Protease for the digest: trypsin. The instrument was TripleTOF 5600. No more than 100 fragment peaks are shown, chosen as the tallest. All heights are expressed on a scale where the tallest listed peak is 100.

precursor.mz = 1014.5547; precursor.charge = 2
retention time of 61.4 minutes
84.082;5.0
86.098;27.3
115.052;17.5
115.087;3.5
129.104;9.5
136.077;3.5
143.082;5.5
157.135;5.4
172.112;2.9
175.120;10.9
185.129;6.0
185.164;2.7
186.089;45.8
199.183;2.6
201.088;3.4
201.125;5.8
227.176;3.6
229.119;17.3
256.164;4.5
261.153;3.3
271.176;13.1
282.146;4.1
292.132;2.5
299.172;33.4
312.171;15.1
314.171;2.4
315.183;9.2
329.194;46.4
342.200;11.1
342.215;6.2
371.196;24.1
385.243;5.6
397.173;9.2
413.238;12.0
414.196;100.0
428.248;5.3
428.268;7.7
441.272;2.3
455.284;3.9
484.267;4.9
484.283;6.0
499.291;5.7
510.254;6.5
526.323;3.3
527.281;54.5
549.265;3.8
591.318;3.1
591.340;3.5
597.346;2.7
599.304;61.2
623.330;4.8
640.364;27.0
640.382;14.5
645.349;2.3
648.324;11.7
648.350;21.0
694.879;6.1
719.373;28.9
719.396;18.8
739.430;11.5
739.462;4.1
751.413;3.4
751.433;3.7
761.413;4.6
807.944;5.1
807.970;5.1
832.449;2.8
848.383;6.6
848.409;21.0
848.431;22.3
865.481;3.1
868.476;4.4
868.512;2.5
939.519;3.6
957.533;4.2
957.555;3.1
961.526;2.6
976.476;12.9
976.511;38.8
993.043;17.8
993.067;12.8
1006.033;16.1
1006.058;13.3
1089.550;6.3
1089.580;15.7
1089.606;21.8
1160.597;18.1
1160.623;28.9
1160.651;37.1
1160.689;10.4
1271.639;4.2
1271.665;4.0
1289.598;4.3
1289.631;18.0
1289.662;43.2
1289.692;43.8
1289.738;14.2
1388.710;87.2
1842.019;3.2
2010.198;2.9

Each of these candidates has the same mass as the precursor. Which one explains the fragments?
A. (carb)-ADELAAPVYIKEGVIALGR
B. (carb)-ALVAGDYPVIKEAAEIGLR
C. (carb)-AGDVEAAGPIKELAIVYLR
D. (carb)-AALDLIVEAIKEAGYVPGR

The answer is D.

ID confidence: fairly high, 85%
Fragment assignments:
| m/z | ion |
|---|---|
| 84.082 | imm. K-17 |
| 86.098 | imm. L/I |
| 115.052 | b1 |
| 136.077 | imm. Y |
| 157.135 | AL-28 internal |
| 175.120 | y1 |
| 185.129 | AL internal |
| 186.089 | b2 |
| 199.183 | LI-28 internal |
| 201.088 | EA internal |
| 201.125 | LD-28 internal |
| 227.176 | LI internal |
| 229.119 | LD internal |
| 271.176 | a3 |
| 292.132 | AGY internal |
| 299.172 | b3 |
| 312.171 | y3-17 |
| 314.171 | EAI internal |
| 329.194 | y3 |
| 342.200 | LDL internal |
| 413.238 | ALDL internal |
| 414.196 | b4 |
| 428.268 | y4 |
| 441.272 | DLIV internal |
| 455.284 | LDLI internal |
| 499.291 | a5 |
| 527.281 | b5 |
| 591.318 | y5 |
| 640.364 | b6 |
| 645.349 | y12(2+) |
| 648.350 | y6 |
| 694.879 | y13(2+) |
| 719.373 | y7 |
| 719.396 | b14(2+) |
| 739.430 | b7 |
| 751.413 | y14(2+) |
| 807.970 | y15(2+) |
| 848.431 | y8 |
| 865.481 | y16(2+) |
| 868.476 | b8 |
| 939.519 | b9 |
| 957.533 | y18(2+) |
| 976.511 | y9 |
| 1006.058 | prec-17(2+) |
| 1089.606 | y10 |
| 1160.651 | y11 |
| 1271.665 | y12-18 |
| 1289.692 | y12 |